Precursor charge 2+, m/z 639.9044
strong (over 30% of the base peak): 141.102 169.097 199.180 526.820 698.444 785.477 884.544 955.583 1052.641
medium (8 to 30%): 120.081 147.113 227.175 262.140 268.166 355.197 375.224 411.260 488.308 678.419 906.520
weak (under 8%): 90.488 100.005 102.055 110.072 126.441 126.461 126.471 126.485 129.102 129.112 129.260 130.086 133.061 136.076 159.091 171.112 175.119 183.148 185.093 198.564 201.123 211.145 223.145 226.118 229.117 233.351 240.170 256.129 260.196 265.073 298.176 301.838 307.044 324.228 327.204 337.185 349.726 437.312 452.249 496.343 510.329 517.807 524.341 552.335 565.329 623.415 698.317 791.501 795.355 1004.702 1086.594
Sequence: LIPAVSPLLIDK
P(correct): 0.99
Modified residues: none; Calculated mass: 1277.7959 Da; Matched intensity: 88%; Backbone bonds with an ion: 10 of 11; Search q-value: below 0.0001; Observed mass: 1277.794 Da; Stretches of unproven order: none
Peak labels:
- 129.10: y1-H2O
- 130.09: y1-NH3
- 141.10: internal PA-CO
- 147.11: y1
- 169.10: internal PA
- 171.11: internal AV
- 183.15: internal IP-CO
- 185.09: internal SP
- 199.18: a2
- 201.12: internal ID-CO
- 211.15: internal IP
- 227.18: b2
- 229.12: internal ID
- 262.14: y2
- 268.17: internal PAV
- 298.18: internal SPL
- 324.23: b3
- 349.73: y6^2
- 355.20: internal PAVS
- 375.22: y3
- 411.26: internal SPLL
- 437.31: internal PLLI
- 452.25: internal PAVSP
- 488.31: y4
- 526.82: y10^2
- 552.34: internal PLLID
- 678.42: b7
- 698.44: y6
- 785.48: y7
- 791.50: b8
- 884.54: y8
- 955.58: y9
- 1052.64: y10

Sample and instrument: Species sampled: Sordaria macrospora. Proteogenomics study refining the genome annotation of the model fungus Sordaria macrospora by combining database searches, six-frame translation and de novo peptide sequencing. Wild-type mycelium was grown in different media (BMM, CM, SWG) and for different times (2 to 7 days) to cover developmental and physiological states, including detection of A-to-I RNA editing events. The sample: strain: R19027 (wild type); genotype: wild type; genome: PRJNA391581; material: mycelium; time: 7 days; medium: BMM liquid medium; method: trypsin digestion, pH 8. The proteins underwent trypsin digestion.